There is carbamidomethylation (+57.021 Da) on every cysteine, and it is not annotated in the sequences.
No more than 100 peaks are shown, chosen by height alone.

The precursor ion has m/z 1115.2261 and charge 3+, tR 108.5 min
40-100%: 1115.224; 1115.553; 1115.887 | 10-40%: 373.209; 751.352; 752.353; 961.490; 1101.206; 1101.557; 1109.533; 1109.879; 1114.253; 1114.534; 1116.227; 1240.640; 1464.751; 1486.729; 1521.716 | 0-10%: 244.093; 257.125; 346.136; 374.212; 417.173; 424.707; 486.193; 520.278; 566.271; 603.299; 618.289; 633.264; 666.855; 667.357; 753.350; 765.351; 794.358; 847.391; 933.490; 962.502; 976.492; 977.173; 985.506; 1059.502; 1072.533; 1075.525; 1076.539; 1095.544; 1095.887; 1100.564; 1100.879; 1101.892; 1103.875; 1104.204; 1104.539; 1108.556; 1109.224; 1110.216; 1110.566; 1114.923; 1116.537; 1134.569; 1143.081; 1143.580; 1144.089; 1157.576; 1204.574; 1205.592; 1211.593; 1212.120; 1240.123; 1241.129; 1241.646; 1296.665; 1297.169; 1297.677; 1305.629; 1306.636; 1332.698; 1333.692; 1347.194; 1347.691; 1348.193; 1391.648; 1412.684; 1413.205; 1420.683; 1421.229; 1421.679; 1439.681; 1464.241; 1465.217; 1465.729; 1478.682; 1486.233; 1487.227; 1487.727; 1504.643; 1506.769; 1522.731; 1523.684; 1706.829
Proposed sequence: [Carbamyl]-STNASFTLGHGFQFVSLSSPLHNHTLFPEK, probability 0.99
Mods: carbamylation on the N-terminus; Elemental formula: C152H223N41O45; Monoisotopic mass: 3342.6422 Da; Precursor error: +4.3 ppm; Intensity explained: 53%; Backbone bonds with an ion: 14 of 29; Source protein: Zinc finger protein 281 (ZNF281, Q9Y2X9); Measured neutral mass: 3342.656 Da
Explained peaks:
precursor+++ M+1	1115.553
precursor+++ M+2	1115.887
precursor+++	1115.224
precursor+++ M+3	1116.227
y3	373.209
precursor-NH3+++	1109.533
b27++ M+1	1486.729
y26++ M+1	1464.751
y24++ M+1	1347.691
b4	417.173
y22++	1240.123
b27++ M+2	1487.227
y21++	1211.593
y11	1332.698
y24++ M+2	1348.193
y23++ M+1	1297.169
y24++	1347.194
b27++	1486.233
y20++ M+1	1143.580
precursor-H2O+++	1109.224
y4	520.278
y13	1506.769
y20++	1143.081
y11 M+1	1333.692
y20++ M+2	1144.089
y23++	1296.665
b27++ M+3	1487.727
y26++	1464.241
y11++	666.855
b8-H2O	847.391
b13	1391.648
b24++	1305.629
y3 M+1	374.212
y23++ M+2	1297.677
b26++	1412.684
b10	1059.502
b5-H2O	486.193
y20-NH3++	1134.569
b6-H2O	633.264
y11++ M+1	667.357
b3	346.136
y8	985.506

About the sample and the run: Organism: Homo sapiens. Recorded for this sample: strain: U2OS; treatment: hydroxyurea; time: 24 h; extract: His10-SUMO-2 conjugate purification (denaturing). Proteins were digested with trypsin. The method of fragmentation was HCD.